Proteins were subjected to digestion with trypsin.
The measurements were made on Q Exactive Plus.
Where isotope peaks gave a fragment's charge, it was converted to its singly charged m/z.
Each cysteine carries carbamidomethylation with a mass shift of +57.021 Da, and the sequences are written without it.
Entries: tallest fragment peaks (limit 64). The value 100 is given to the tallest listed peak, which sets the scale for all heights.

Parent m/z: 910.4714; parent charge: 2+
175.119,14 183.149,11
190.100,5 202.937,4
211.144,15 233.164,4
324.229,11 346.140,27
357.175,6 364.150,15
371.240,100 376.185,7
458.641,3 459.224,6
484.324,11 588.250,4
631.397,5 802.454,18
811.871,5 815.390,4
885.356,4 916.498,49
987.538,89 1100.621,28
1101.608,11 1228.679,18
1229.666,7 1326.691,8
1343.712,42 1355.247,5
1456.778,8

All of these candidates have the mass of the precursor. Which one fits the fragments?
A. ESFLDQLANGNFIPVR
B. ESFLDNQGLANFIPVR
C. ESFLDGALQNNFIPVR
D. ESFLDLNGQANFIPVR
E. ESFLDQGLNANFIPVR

A, that is, ESFLDQLANGNFIPVR. b and y ions matched in the spectrum: 12 for A, 8 for B, 10 for C, 8 for D and 9 for E.

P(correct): 99%
Fragment matches: y3+ at 371.240, y9+ at 987.538, y8+ at 916.498, y12+ at 1343.712, y10+ at 1100.621, b3-H2O+ at 346.140, y7+ at 802.454, y11+ at 1228.679, b3+ at 364.150, int IP at 211.144, y1+ at 175.119, int IP-CO at 183.149, y4+ at 484.324, y12-NH3+ at 1326.691, y13+ at 1456.778, int FLD at 376.185, int LDQ at 357.175, b4-H2O+ at 459.224, y5+ at 631.397, b7-H2O+ at 815.390